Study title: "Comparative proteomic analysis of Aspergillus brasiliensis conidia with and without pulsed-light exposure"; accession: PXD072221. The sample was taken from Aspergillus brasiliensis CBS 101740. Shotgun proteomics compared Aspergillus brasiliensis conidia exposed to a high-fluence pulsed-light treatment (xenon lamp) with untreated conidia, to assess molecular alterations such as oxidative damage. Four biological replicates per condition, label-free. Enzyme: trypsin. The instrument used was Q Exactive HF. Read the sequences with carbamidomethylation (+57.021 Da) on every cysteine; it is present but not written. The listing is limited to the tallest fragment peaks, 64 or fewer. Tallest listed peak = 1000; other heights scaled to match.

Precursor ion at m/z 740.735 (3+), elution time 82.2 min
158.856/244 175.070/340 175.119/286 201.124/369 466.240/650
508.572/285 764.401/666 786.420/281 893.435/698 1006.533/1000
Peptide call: SEKDILVASGTIIENAIGYAR, very likely, 90%
Formula: C97H162N26O33; Share of listed intensity explained: 68%; Taxon: Aspergillus brasiliensis; Precursor neutral mass: 2219.183 Da
Annotated peaks:
158.856/244 [unassigned] 175.070/340 [unassigned] 175.119/286 [y1+] 201.124/369 [unassigned] 466.240/650 [y4+]
508.572/285 [unassigned] 764.401/666 [y7+] 786.420/281 [unassigned] 893.435/698 [y8+] 1006.533/1000 [y9+]